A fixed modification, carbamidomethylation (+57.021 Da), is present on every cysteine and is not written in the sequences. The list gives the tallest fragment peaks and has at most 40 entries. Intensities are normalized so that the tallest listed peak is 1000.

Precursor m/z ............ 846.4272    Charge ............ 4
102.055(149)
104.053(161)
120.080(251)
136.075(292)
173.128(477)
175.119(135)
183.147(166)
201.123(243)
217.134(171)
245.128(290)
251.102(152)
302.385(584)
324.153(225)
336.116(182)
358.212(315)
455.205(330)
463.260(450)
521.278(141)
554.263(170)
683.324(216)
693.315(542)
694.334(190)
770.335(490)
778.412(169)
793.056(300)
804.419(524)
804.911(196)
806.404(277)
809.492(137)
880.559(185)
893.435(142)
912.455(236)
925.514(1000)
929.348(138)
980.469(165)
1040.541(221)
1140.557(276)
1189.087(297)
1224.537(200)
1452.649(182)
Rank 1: SLPFIYGDIPPEMVSEPLEDLDPYYINKK - very likely
Calculated mass: 3381.6730 Da
Error: +2.0 ppm
Intensity explained: 70%
Observed mass: 3381.680 Da
Annotation:
- 925.514: y7
- 693.315: internal PFIYGD
- 804.419: y13++
- 173.128: a2
- 463.260: y7++
- 358.212: internal LPF
- 793.056: y20+++
- 1189.087: y20++
- 136.075: imm Y
- 245.128: internal PF
- 1140.557: y19++
- 120.080: imm F
- 201.123: b2
- 912.455: y15++
- 324.153: internal PPE
- 1040.541: y8
- 683.324: internal PLEDLD
- 804.911: y13++ isotope
- 336.116: internal YGD
- 217.134: internal PF-CO
- 554.263: internal YYIN
- 778.412: b7
- 104.053: imm M
- 102.055: imm E
- 893.435: b8
- 521.278: internal PFIY

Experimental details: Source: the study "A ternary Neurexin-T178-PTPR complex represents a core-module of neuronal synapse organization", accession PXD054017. Species listed for the study: Mus musculus and Rattus norvegicus. The sample: material: brain membrane fraction; treatment: none (input membranes); method: Q Exactive HF-X, HCD top25. The peptides result from digestion with trypsin. MS/MS fragmentation: HCD.